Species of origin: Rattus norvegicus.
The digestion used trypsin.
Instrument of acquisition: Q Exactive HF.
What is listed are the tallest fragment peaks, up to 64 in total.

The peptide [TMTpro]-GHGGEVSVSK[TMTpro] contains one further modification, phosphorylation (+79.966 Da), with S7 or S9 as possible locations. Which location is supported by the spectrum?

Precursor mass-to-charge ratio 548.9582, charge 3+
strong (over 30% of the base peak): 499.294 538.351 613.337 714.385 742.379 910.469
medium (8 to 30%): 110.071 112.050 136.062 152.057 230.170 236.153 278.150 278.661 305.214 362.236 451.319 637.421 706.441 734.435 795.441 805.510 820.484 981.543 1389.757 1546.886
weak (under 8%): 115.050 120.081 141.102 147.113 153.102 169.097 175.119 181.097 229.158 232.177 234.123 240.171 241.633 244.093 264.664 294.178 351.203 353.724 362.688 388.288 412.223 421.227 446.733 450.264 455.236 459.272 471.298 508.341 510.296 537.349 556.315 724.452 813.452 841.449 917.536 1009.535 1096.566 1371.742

It sits on S7: [TMTpro]-GHGGEVS[Phospho]VSK[TMTpro]. The assignment to S7 agrees with y2 at 538.351 and y3 at 637.421, while the assignment to S9 does not.

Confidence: 99%
Ion assignments:
- b5, 742.38
- y2, 538.35
- b4, 613.34
- b7-H3PO4, 910.47
- b2, 499.29
- a5, 714.39
- y1, 451.32
- Imm-H, 110.07
- y4-H3PO4, 706.44
- b3(2+), 278.66
- b1, 362.24
- y5-H3PO4, 805.51
- y3, 637.42
- cleaved tag, 305.21
- a6, 813.45
- b6(2+), 421.23
- a2, 471.30
- b6-H2O(2+), 412.22
- b3, 556.32
- internal GGE, 244.09
- b5-H2O(2+), 362.69
- b8-H3PO4, 1009.54
- b9-H3PO4, 1096.57
- y4-H3PO4(2+), 353.72
- internal GG, 115.05
- b6, 841.45